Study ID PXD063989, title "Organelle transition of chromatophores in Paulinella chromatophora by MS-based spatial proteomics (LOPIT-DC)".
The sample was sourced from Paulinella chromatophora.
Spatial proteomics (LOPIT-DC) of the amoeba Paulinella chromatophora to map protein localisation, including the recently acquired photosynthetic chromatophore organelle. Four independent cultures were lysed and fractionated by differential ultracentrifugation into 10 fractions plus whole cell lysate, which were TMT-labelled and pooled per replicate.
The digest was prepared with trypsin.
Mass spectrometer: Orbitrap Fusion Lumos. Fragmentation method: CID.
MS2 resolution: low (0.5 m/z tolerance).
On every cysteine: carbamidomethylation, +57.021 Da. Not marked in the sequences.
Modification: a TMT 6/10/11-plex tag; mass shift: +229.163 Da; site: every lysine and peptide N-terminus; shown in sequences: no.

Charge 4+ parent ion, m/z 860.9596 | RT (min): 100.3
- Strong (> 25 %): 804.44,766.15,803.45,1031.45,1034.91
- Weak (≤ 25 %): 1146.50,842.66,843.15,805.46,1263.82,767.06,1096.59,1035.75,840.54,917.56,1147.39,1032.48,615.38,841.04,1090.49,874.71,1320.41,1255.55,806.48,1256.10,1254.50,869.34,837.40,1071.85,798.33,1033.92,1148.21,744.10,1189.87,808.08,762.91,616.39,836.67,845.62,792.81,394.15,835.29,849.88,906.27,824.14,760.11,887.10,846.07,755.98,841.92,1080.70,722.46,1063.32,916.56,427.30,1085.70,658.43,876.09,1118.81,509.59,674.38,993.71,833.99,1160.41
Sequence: ELTTEIDN[Deamidated]NIEQISSYKSEITELRR
Assignment confidence: 0.30
Other possibilities: something else, probability 0.70
Neutral mass: 3439.809 Da
What each peak is:
394.15	y_6²⁺
427.30	y_3-NH3
766.15	y_17³⁺
803.45	b_5
804.44	y_18³⁺
840.54	y_12-H2O²⁺
842.66	y_19³⁺
906.27	y_13²⁺
1031.45	b_7
1032.48	b_7 iso1
1034.91	y_15²⁺
1146.50	b_8
1147.39	b_8 iso1